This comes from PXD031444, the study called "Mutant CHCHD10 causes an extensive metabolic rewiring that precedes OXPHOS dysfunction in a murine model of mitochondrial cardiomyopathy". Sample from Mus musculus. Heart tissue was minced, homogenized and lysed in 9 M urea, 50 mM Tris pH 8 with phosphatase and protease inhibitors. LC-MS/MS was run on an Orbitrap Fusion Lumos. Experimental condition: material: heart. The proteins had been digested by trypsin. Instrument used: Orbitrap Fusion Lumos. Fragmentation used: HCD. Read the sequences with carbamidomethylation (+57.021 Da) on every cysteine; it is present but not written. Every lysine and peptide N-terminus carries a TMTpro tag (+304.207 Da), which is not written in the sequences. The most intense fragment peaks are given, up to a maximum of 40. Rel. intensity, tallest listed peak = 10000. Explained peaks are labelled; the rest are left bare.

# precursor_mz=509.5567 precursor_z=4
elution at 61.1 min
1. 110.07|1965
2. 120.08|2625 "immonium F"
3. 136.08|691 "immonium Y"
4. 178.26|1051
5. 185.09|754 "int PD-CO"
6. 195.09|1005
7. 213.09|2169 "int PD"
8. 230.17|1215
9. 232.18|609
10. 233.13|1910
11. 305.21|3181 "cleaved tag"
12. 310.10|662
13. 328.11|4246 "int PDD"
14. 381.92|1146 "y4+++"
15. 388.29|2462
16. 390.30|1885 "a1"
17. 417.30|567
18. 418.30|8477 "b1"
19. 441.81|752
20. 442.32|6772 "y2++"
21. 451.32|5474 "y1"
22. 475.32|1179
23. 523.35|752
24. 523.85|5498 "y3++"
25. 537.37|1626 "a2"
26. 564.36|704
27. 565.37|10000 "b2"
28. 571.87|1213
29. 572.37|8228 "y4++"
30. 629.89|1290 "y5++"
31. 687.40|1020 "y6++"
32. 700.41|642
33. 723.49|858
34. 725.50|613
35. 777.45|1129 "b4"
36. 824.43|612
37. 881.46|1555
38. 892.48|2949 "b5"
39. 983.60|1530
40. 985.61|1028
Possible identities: {"LFPDDPYKK": "99%"}
Modifications: only the fixed ones
Chemical formula: C78[13C]21H154N14[15N]6O24
Theoretical neutral mass: 2034.1971 Da
Share of listed intensity explained: 75%
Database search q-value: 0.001
Protein: Glutathione S-transferase omega-1 (Gsto1, O09131)
Species: Mus musculus
Measured neutral mass: 2034.198 Da
Residues whose order the peaks leave open: none